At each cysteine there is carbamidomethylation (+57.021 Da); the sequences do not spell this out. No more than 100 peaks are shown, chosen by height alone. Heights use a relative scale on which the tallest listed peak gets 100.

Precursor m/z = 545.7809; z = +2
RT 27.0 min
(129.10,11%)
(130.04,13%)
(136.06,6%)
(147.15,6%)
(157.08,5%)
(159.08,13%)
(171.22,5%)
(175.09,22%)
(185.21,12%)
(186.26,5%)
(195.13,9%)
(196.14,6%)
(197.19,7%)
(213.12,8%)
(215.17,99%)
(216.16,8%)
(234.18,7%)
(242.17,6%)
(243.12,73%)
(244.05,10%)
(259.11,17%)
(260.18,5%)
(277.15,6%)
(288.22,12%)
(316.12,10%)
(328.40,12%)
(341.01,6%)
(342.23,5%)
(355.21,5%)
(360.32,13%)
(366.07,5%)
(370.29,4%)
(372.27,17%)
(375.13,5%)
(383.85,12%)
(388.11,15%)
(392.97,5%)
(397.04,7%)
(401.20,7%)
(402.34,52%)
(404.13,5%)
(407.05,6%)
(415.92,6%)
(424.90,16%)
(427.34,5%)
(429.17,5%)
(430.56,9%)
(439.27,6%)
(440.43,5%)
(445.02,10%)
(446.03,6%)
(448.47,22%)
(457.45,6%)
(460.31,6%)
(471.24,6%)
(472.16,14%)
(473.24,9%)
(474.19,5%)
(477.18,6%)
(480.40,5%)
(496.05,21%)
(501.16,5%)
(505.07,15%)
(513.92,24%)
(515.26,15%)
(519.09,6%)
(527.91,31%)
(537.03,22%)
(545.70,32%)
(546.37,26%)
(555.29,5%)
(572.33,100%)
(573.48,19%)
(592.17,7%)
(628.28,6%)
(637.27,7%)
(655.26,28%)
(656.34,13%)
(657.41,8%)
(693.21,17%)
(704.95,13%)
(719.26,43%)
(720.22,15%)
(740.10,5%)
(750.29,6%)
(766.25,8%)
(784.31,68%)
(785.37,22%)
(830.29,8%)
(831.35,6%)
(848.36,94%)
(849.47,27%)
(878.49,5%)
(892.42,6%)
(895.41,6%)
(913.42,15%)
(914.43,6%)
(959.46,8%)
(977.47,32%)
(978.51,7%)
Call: LEEM[+15.9949]GLNLR
Conf.: 0.99
Alternative assignments: none
Calculated mass: 1089.5488 Da
Precursor mass error: -1.5 ppm
Intensity explained: 46%
Bonds covered: 8 of 8
Protein match: Rab11 family-interacting protein 1 (RAB11FIP1, Q6WKZ4)
Order not fixed by the main ion series: none
Ion assignments:
175.09: y1
288.22: y2
402.34: y3
515.26: y4
572.33: y5
719.26: y6
360.32: y6^2
848.36: y7
424.90: y7^2
977.47: y8
243.12: b2
372.27: b3
157.08: y1-18
555.29: y5-17
959.46: y8-18
501.16: b4-18
215.17: a2
537.03: p-18^2
573.48: y5 13C
720.22: y6 13C
849.47: y7 13C
978.51: y8 13C

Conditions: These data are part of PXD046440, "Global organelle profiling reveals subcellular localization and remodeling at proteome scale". Species listed for the study: Homo sapiens and Human coronavirus OC43. Sample conditions: strain: HEK293; material: cells. Digestion enzyme: trypsin. Acquisition details: instrument Orbitrap Fusion Lumos, fragmentation HCD. MS2 resolution: low (0.5 m/z tolerance).